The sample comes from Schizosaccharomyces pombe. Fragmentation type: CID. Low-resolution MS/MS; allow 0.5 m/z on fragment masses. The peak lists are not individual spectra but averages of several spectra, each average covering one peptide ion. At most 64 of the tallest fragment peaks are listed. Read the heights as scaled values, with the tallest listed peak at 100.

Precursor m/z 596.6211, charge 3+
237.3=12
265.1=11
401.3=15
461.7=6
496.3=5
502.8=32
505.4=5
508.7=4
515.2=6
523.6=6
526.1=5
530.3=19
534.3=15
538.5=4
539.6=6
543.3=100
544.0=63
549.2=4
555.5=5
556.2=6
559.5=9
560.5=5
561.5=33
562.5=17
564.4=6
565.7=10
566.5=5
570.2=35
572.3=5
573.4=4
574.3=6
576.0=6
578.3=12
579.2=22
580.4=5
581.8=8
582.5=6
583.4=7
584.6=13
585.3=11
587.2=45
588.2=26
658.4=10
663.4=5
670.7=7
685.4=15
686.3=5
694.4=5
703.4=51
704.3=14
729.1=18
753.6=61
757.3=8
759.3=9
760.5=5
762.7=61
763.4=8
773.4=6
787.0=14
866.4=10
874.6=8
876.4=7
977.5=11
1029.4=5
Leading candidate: TYPVEIYYTQEPER - very strong, 99%
Theoretical neutral mass: 1786.8414 Da | Intensity explained: 45% | Cleavages seen: 7 of 13
Peaks accounted for: a2 at 237.3; b2 at 265.1; y3 at 401.3; y7^2 at 461.7; y4 at 530.3; y8-H2O^2 at 534.3; y8^2 at 543.3; b9^2 at 565.7; b5-H2O at 572.3; y5 at 658.4; b6-H2O or b11-H2O^2 at 685.4; b11^2 at 694.4; b6 at 703.4; b6+i at 704.3; y12-H2O^2 at 753.6; y6 at 759.3; y12^2 at 762.7; b7 at 866.4; b8 at 1029.4